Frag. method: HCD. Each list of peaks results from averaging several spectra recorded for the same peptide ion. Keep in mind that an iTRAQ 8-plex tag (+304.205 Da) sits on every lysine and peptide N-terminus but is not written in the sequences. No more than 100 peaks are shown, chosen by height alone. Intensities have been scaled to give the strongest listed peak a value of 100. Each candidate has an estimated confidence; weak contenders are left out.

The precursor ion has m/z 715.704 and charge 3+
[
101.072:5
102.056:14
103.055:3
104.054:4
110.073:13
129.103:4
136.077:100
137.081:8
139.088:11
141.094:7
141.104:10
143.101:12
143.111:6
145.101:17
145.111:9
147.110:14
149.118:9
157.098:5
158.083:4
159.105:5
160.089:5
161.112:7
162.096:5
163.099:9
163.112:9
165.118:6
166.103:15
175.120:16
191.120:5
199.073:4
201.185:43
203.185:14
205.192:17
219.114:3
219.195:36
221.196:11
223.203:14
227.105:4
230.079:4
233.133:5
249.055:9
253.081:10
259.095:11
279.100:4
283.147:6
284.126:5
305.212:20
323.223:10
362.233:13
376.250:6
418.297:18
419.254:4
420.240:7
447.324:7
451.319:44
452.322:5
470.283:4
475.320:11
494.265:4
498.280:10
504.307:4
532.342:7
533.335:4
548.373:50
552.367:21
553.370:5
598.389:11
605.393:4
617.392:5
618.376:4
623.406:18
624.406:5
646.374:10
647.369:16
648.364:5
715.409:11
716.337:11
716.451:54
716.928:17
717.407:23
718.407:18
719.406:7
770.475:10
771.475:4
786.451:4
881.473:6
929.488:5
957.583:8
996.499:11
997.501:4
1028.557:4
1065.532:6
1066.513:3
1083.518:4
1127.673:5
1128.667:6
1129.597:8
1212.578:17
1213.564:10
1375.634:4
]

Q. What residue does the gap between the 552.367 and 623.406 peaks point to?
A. The observed gap, 71.039, agrees with the residue mass of alanine (A), 71.037.

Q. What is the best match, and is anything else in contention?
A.
- INDAYDSEYFATK (prob. 0.99)

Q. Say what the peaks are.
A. E immonium at 102.056; Y immonium at 136.077; Y immonium 13C at 137.081; tag ion at 305.212; b1 at 418.297; y1 at 451.319; y1 13C at 452.322; b2 at 532.342; y2 at 552.367; y2 13C at 553.370; y3-H2O at 605.393; y3 at 623.406; y3 13C at 624.406; b3 at 647.369; b3 13C at 648.364; y4 at 770.475; y4 13C at 771.475; b5 at 881.473; b6 at 996.499; b6 13C at 997.501; b7-H2O at 1065.532; b7-NH3 at 1066.513; b7 at 1083.518; b8 at 1212.578; b8 13C at 1213.564; b9 at 1375.634